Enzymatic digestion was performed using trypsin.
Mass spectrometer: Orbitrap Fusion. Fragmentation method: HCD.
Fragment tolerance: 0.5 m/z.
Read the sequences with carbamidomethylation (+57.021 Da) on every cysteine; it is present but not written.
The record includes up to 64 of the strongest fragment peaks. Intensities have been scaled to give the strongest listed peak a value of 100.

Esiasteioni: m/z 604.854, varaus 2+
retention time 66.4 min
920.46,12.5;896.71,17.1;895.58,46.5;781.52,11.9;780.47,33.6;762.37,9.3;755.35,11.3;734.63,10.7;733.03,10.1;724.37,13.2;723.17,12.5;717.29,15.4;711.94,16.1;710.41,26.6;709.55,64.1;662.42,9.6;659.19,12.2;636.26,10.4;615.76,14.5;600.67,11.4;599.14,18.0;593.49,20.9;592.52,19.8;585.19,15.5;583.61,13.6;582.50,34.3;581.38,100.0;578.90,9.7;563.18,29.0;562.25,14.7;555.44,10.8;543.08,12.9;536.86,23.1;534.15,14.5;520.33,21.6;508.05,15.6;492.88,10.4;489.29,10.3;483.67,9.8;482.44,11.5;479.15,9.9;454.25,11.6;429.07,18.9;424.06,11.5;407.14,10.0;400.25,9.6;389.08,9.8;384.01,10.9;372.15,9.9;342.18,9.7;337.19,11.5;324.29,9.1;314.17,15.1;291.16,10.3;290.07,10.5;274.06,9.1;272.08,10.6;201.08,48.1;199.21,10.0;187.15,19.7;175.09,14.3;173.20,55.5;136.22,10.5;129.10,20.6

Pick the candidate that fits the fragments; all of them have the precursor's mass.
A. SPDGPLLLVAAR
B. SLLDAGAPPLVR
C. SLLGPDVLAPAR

B fits best.

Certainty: near certain
Peak annotations:
- a2, 173.20
- y1, 175.09
- b2, 201.08
- y2, 274.06
- b3, 314.17
- y5, 581.38
- y5 13C, 582.50
- y7, 709.55
- y7 13C, 710.41
- y8, 780.47
- y8 13C, 781.52
- y9, 895.58
- y9 13C, 896.71